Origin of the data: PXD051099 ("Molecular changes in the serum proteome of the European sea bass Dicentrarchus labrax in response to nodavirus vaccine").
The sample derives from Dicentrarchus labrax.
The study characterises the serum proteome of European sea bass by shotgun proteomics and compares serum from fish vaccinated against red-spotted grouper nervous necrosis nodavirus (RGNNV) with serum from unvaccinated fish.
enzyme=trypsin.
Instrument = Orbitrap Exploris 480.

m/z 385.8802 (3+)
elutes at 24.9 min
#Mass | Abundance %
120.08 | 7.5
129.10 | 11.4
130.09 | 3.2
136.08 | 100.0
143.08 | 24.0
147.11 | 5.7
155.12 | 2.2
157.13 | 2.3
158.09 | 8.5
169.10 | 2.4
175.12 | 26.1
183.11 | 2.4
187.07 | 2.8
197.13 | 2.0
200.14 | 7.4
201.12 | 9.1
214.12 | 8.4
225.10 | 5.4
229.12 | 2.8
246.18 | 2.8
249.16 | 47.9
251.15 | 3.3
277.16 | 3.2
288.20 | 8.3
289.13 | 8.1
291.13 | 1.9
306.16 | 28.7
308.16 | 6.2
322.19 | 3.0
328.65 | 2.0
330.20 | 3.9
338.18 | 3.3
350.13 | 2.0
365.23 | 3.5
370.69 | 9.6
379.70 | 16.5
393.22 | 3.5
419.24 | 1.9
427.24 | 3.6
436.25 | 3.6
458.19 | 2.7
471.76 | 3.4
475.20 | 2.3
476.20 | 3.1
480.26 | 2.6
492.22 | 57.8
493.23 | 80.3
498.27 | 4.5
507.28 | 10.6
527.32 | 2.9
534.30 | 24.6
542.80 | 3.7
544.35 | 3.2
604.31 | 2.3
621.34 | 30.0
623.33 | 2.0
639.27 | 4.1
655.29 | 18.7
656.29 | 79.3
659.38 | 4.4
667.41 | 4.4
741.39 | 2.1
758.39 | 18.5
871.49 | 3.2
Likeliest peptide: AAAALHSPVYR
Assignment confidence: almost certain
Modified residues: none | Elemental formula: C52H82N16O14 | Precursor mass error: -0.8 ppm | Matched intensity: 40% | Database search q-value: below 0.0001 | Taxon: Dicentrarchus labrax | Stretches of unproven order: P8-V9
Assigned peaks:
136.08 → Imm-Y
143.08 → b2
158.09 → y1-17
175.12 → y1
214.12 → b3
322.19 → ALH internal
338.18 → y2
370.69 → y6-18^2
379.70 → y6^2
393.22 → AALH internal
419.24 → y3-18
427.24 → y7-18^2
471.76 → y8^2
498.27 → y9-18^2
507.28 → y9^2
534.30 → y4
542.80 → y10^2
621.34 → y5
758.39 → y6
871.49 → y7